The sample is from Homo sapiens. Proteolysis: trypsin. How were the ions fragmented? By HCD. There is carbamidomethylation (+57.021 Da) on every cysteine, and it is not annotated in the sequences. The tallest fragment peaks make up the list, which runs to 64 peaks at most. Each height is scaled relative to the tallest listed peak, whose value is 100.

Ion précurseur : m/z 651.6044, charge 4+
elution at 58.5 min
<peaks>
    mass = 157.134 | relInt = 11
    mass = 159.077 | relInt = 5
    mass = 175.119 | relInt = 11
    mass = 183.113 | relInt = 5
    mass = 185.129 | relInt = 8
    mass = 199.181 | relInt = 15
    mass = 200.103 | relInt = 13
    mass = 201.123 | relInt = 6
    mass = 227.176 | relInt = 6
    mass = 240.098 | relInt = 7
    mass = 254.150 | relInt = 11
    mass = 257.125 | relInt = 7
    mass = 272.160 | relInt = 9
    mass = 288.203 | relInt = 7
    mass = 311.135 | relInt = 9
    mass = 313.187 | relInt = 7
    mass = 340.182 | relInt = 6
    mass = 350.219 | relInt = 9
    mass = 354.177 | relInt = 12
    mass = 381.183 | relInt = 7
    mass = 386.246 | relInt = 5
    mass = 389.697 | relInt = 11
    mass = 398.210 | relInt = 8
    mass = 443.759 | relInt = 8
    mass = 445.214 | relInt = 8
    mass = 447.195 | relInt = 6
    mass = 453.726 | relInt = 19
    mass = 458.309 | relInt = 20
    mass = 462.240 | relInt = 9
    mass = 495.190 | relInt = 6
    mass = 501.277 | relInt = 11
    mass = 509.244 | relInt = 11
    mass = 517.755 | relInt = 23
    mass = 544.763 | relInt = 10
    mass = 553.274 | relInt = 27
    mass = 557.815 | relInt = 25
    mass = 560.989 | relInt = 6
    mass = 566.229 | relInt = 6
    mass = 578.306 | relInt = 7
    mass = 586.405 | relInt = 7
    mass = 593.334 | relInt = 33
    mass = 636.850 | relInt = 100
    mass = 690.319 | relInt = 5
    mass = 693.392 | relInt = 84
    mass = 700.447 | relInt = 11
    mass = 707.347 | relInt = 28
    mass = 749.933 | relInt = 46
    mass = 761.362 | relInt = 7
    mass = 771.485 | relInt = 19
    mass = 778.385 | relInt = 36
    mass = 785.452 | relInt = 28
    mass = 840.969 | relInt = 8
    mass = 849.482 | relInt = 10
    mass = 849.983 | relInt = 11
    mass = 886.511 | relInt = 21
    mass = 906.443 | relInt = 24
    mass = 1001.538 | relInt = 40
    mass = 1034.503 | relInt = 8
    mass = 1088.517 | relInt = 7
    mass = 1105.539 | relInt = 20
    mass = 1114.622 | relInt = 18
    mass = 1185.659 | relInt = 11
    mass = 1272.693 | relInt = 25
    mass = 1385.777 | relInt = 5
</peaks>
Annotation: 175.119 [y1], 288.203 [y2], 458.309 [y4], 586.405 [y5], 700.447 [y6], 771.485 [y7], 386.246 [y7++], 886.511 [y8], 443.759 [y8++], 1001.538 [y9], 501.277 [y9++], 1114.622 [y10], 557.815 [y10++], 1185.659 [y11], 593.334 [y11++], 1272.693 [y12], 636.850 [y12++], 1385.777 [y13], 693.392 [y13++], 749.933 [y14++], 785.452 [y15++], 849.482 [y16++], 350.219 [b3], 578.306 [b5], 707.347 [b6], 354.177 [b6++], 778.385 [b7], 389.697 [b7++], 906.443 [b8], 453.726 [b8++], 1034.503 [b9], 517.755 [b9++], 1105.539 [b10], 553.274 [b10++], 840.969 [y16-NH3++], 690.319 [b6-NH3], 761.362 [b7-NH3], 381.183 [b7-NH3++], 445.214 [b8-NH3++], 509.244 [b9-NH3++], 1088.517 [b10-NH3], 544.763 [b10-NH3++], 157.134 [internal AI-CO], 159.077 [internal SA], 183.113 [internal IS-H2O], 185.129 [internal AI], 199.181 [internal II-CO], 200.103 [internal AQ], 201.123 [internal IS], 227.176 [internal II], 254.150 [internal ISA-H2O], 257.125 [internal QQ], 272.160 [internal ISA], 313.187 [internal QAI], 849.983 [y16++ isotope]
Leading candidate: LVHNNEAQQAIISALDDANKGIIR, probability 99%
PTMs: none | Protein match: Outer dynein arm-docking complex subunit 4 (ODAD4, Q96NG3) | Species: Homo sapiens